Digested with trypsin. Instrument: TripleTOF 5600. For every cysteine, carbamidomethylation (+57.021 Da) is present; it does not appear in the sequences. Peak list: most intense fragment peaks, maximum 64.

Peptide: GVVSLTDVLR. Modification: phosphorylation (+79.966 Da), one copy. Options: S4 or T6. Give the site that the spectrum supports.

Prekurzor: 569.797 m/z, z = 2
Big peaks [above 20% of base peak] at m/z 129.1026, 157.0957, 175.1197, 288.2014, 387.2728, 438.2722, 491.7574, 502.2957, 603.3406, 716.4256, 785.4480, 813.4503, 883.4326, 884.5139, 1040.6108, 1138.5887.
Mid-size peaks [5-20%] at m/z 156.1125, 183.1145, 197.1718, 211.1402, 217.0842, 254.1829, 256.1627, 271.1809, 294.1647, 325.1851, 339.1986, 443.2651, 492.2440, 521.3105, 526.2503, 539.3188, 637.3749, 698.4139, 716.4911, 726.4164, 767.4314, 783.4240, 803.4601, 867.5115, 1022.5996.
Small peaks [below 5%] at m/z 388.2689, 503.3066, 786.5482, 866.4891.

Placement on S4 fits y5 at 603.3406 and y6 at 716.4256; placement on T6 does not. The modified residue is S4: GVVS[Phospho]LTDVLR.

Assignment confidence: 0.99
Assignments:
* 129.1026 = a2
* 157.0957 = b2
* 175.1197 = y1
* 256.1627 = b3
* 271.1809 = y2-NH3
* 288.2014 = y2
* 325.1851 = b4-H3PO4
* 387.2728 = y3
* 438.2722 = b5-H3PO4
* 491.7574 = y8^2
* 502.2957 = y4
* 539.3188 = b6-H3PO4
* 603.3406 = y5
* 698.4139 = y6-H2O
* 716.4256 = y6
* 785.4480 = y7-H3PO4
* 866.4891 = b9-H3PO4
* 883.4326 = y7
* 884.5139 = y8-H3PO4